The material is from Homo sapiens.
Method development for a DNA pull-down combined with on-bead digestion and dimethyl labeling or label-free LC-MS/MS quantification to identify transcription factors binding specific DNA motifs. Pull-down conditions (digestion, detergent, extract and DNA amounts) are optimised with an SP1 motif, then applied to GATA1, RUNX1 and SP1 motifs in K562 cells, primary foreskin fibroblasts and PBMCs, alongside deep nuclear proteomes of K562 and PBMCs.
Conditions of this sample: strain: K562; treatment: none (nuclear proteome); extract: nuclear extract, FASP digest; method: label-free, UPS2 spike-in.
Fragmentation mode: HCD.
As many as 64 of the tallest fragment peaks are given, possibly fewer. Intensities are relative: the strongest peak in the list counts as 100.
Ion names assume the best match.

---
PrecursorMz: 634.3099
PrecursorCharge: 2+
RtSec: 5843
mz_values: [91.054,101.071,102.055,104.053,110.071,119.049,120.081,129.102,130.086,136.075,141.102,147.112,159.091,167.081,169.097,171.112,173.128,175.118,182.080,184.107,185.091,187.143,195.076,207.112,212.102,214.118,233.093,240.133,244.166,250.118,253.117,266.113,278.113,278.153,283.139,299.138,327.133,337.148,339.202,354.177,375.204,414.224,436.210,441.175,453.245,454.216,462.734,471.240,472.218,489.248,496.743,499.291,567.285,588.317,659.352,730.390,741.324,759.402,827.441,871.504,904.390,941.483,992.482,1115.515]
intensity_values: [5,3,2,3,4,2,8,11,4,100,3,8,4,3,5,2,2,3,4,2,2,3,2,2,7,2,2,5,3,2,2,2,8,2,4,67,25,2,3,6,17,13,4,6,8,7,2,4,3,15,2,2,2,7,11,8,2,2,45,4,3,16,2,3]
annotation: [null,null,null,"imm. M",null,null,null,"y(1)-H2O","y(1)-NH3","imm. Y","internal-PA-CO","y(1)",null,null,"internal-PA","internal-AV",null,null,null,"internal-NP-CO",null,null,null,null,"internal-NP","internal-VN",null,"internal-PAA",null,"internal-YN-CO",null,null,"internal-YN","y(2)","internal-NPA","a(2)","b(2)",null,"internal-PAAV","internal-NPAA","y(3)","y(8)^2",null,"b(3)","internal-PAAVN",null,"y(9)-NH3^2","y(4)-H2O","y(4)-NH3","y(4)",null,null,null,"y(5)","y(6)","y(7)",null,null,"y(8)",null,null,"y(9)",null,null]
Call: YYNPAAVNPMK (0.99)
Elemental formula: C58H86N14O16S | Monoisotopic mass: 1266.6067 Da | Precursor error: -1.1 ppm | Cleavages seen: 9 of 10 | Protein match: Arginine/serine-rich coiled-coil protein 2 (RSRC2, Q7L4I2) | Location: 317-327